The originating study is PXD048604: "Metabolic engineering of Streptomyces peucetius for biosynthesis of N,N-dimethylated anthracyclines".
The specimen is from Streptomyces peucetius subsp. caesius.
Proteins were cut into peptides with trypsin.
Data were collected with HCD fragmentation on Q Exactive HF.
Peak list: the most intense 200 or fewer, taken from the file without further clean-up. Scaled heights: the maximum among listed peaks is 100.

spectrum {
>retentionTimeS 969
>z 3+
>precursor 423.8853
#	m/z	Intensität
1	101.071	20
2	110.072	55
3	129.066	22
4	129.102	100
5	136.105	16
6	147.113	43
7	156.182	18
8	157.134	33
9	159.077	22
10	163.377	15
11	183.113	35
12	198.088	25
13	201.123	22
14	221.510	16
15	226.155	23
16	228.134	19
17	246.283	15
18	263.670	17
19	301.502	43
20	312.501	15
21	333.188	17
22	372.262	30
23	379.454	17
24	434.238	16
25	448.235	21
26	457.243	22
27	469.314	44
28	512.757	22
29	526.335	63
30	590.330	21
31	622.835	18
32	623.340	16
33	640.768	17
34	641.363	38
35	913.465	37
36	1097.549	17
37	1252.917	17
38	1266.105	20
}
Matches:
#1 AGVEGGGTDGPPKK (prob. 0.99)
Calculated monoisotopic mass: 1268.6361 Da
Precursor error: -1.6 ppm
Cleavages seen: 8 of 13
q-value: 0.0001
Neutral mass: 1268.634 Da
Order not fixed by the main ion series: A1-G2, G5-T8, P12-K13
Ion assignments: 101.071 is a_2+, 129.066 is b_2+, 129.102 is y_1-H2O+, 147.113 is y_1+, 228.134 is b_3+, 263.670 is y_5++, 372.262 is y_3+, 448.235 is y_10-H2O++, 457.243 is y_10++, 469.314 is y_4+, 512.757 is y_11-H2O++, 526.335 is y_5+, 641.363 is y_6+